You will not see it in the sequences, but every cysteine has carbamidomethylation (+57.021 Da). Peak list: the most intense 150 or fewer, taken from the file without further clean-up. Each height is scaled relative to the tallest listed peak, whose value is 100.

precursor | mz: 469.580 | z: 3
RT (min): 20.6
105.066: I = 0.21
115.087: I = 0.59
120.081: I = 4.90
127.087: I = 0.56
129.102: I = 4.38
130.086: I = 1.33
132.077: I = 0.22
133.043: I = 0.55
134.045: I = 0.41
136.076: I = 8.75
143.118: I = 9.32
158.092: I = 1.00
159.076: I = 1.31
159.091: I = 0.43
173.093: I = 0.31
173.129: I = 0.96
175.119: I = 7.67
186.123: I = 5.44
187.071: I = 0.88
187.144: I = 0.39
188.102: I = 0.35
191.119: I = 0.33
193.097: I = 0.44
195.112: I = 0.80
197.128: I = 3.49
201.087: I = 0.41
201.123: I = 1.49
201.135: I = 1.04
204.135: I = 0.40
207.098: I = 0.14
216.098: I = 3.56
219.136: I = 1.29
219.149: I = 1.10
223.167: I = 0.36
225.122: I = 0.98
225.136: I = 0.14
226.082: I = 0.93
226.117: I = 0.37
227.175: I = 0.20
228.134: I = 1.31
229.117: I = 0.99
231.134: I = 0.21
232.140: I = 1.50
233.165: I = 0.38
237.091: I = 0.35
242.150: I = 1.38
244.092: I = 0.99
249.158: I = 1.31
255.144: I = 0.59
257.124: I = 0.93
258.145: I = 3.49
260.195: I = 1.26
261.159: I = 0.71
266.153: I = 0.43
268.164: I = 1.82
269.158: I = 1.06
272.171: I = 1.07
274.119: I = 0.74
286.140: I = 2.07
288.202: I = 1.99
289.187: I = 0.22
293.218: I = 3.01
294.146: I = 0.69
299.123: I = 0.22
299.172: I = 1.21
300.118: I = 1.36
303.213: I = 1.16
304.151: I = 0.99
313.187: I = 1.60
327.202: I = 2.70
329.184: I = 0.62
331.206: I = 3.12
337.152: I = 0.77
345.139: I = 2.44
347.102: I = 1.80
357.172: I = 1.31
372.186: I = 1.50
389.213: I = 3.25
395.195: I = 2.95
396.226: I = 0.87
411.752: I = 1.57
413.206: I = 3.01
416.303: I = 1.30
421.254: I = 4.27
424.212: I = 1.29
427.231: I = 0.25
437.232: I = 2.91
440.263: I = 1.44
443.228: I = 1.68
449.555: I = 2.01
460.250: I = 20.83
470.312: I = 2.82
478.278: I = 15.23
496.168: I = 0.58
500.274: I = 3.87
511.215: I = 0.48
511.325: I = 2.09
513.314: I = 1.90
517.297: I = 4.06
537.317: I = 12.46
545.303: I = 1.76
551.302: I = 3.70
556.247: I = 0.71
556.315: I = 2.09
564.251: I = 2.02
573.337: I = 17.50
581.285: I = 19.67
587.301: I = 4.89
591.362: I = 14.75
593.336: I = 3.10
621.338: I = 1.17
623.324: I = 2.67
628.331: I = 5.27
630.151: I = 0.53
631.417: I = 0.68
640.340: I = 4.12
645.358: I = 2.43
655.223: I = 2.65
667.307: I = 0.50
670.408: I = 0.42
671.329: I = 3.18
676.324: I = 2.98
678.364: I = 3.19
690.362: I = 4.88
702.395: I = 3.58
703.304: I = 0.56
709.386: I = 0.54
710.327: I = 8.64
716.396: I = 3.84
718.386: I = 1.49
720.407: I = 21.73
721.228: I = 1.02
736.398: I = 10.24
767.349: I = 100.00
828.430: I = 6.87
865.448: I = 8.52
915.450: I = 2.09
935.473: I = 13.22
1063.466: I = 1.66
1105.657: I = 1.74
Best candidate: NVLSQEYIANQK
P(correct): 99%
Alternative assignments: none found
PTMs: none; Formula: C61H99N17O21; Calculated mass: 1405.7201 Da; Matched intensity: 19%; Protein: Uncharacterized protein (CHLRE_01g011000v5, A8HP90); Observed mass: 1405.718 Da; Order taken from the database: N1-L3, S4-Q5, N10-K12
Peaks accounted for: 460.250 is y4+; 573.337 is y5+; 736.398 is y6+; 136.076 is imm Y; 865.448 is y7+; 186.123 is a2+; 129.102 is y1-H2O+; 258.145 is y2-NH3+; 389.213 is y3+; 671.329 is b6+; 327.202 is b3+; 443.228 is y4-NH3+; 372.186 is y3-NH3+; 130.086 is y1-NH3+; 396.226 is b4-H2O+; 195.112 is y3++
Probable co-eluting peptide: GIGECFVR/2 at m/z 469.23, with 175.119 is y1+; 228.134 is b3+; 421.254 is y3+; 581.285 is y4+; 710.327 is y5+; 767.349 is y6+

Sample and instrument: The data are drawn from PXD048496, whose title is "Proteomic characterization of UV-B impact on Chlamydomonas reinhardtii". Source organism: Chlamydomonas reinhardtii. Conditions of this sample: material: cells, membrane-enriched pellet; treatment: UV-B; time: 16 h; medium: High Salt Medium. The peptides come from proteins digested with trypsin. Instrument = Q Exactive HF.